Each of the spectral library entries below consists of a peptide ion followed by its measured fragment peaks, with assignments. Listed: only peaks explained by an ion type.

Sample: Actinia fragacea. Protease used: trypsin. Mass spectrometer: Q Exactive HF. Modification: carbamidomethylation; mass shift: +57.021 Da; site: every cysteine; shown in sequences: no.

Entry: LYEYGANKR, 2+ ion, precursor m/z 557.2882
101.108 5 imm K
102.055 9 imm E
112.087 4 imm R-NH3
129.066 5 internal GA
136.075 75 imm Y
175.118 21 y1
249.159 79 a2
265.118 18 internal YE-CO
277.153 35 b2
293.112 10 internal YE
303.214 5 y2
354.692 13 y6++
388.182 4 b3-H2O
406.196 8 b3
410.207 11 y7-H2O++
488.291 7 y4
500.743 18 y8++
545.314 45 y5
548.774 5 prec-NH3++
691.348 4 y6-NH3
708.375 66 y6
819.403 8 y7-H2O
820.396 6 y7-NH3
837.418 100 y7
1000.486 27 y8
Posterior probability: 0.99

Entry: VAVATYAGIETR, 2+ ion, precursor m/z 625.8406
102.055 4 imm E
136.075 16 imm Y
143.118 36 a2
155.081 4 internal AT-H2O
171.112 95 b2
173.091 5 internal AT
175.118 18 y1
235.107 6 internal YA
237.122 6 internal TY-CO
242.149 12 internal AVA
254.149 9 internal VAT-H2O
265.117 5 internal TY
270.180 39 b3
272.159 8 internal VAT
276.166 21 y2
300.155 5 internal GIE
318.146 6 internal ATY-H2O
336.154 5 internal ATY
341.217 8 b4
343.196 7 internal AVAT
405.207 12 y3
407.191 4 internal ATYA
424.253 5 b5-H2O
446.727 4 y8-H2O++
482.246 12 y9-H2O++
518.291 4 y4
531.780 6 y10-H2O++
575.312 52 y5
646.349 67 y6
809.411 70 y7
892.447 4 y8-H2O
910.459 81 y8
963.485 14 y9-H2O
981.496 100 y9
1062.547 4 y10-H2O
1080.564 31 y10
1151.600 9 y11
Posterior probability: 0.99